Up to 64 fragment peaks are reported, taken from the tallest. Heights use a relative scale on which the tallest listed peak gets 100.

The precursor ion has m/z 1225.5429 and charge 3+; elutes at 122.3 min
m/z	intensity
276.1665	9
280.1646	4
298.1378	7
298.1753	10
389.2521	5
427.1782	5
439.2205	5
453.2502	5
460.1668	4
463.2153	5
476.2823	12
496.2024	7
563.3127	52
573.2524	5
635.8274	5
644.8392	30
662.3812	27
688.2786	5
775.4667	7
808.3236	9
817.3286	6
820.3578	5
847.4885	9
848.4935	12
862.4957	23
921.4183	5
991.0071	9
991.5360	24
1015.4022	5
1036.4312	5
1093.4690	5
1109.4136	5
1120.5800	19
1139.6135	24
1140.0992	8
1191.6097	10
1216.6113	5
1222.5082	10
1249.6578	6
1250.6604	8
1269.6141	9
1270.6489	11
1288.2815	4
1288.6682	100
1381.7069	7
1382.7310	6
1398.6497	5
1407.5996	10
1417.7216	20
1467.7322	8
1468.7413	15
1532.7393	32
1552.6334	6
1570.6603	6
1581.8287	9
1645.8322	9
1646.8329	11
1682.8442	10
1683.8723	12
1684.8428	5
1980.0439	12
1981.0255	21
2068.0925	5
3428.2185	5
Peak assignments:
- 1288.6682: y12
- 563.3127: y5
- 1532.7393: y14
- 644.8392: y12^2
- 662.3812: y6
- 991.5360: y9
- 862.4957: y8
- 1417.7216: y13
- 1120.5800: y10
- 476.2823: y4
- 1646.8329: y15 iso1
- 1270.6489: y12-H2O
- 1222.5082: b11
- 1191.6097: y11
- 1407.5996: b14
- 276.1665: y2
- 1645.8322: y15
- 298.1378: int. EPA
- 775.4667: y7
- 1552.6334: b15-H2O
- 1570.6603: b15
- 1036.4312: b9
- 921.4183: b8
- 463.2153: int. ISDF
- 427.1782: int. EPAE
- 389.2521: y3
- 635.8274: y12-H2O^2
- 1093.4690: b10
- 460.1668: int. TDNE
Best match: LISDFEDTDGEGGAYTDNELDEPAEESLVSSITR
Confidence in the match: 99%
Not ruled out: none close
Theoretical neutral mass: 3673.6279 Da
Explained intensity: 62%
Precursor neutral mass: 3673.607 Da
Residues whose order the peaks leave open: L1-T8, G12-A14, T16-E19, T33-R34
Likely also present: ATPLSPTVTLSMSTDVPLVVEYK, charge 2, m/z 1224.65; its peaks: y3 439.2205, y7 847.4885, y11 1249.6578, y13 1467.7322

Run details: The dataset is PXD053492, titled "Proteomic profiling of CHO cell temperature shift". The analysed material came from Cricetulus griseus. Sample details: strain: CHO-K1 (monoclonal antibody producing); material: cells; medium: SFM-II; treatment: temperature shift to 31 °C. Proteins were proteolysed with trypsin. Instrument: Orbitrap Eclipse (fragmentation by HCD).